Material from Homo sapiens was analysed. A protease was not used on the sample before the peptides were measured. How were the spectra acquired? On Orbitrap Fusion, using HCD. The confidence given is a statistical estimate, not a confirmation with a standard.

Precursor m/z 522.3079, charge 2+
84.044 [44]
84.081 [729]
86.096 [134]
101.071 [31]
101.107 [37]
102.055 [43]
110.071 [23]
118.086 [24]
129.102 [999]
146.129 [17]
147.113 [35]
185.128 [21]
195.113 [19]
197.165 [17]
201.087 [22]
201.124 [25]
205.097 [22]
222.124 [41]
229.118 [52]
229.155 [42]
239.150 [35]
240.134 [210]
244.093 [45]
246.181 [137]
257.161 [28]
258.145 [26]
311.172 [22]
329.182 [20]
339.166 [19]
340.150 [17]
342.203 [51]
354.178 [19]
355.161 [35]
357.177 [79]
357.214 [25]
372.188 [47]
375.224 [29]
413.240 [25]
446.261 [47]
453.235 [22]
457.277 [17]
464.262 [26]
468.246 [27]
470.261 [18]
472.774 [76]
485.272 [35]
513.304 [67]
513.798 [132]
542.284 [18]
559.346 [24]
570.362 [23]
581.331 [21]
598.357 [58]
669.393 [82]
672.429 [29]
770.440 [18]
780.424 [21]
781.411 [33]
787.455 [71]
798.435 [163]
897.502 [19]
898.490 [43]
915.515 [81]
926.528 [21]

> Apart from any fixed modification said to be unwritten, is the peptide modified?
Nope.

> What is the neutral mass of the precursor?
In daltons, 1042.601, from (m/z − 1.00728) × 2.

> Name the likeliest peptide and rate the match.
1) KQDLLAEKV: confident

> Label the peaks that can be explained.
84.044: imm. E-H2O | 84.081: imm. K-NH3 | 86.096: imm. L/I | 101.071: imm. Q | 101.107: a(1) | 102.055: imm. E | 118.086: y(1) | 185.128: internal-LA | 201.087: internal-AE | 201.124: internal-DL-CO | 229.118: internal-DL | 229.155: y(2)-NH3 | 239.150: b(2)-H2O | 240.134: b(2)-NH3 | 244.093: internal-QD | 246.181: y(2) | 257.161: b(2) | 258.145: internal-EK | 311.172: internal-AEK-H2O | 329.182: internal-AEK | 342.203: internal-DLL | 354.178: b(3)-H2O | 355.161: b(3)-NH3 | 357.177: internal-QDL | 357.214: y(3)-H2O | 372.188: b(3) | 375.224: y(3) | 413.240: internal-DLLA | 446.261: y(4) | 457.277: a(4) | 468.246: b(4)-NH3 | 470.261: internal-QDLL | 485.272: b(4) | 513.304: p-H2O^2 | 513.798: p-NH3^2 | 559.346: y(5) | 570.362: a(5) | 581.331: b(5)-NH3 | 598.357: b(5) | 669.393: b(6) | 672.429: y(6) | 770.440: a(7) | 780.424: b(7)-H2O | 781.411: b(7)-NH3 | 787.455: y(7) | 798.435: b(7) | 897.502: y(8)-H2O | 898.490: y(8)-NH3 | 915.515: y(8) | 926.528: b(8)

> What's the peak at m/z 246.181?
You are looking at y(2) at m/z 246.181, which corresponds to the last 2 residues (KV), charge 1+.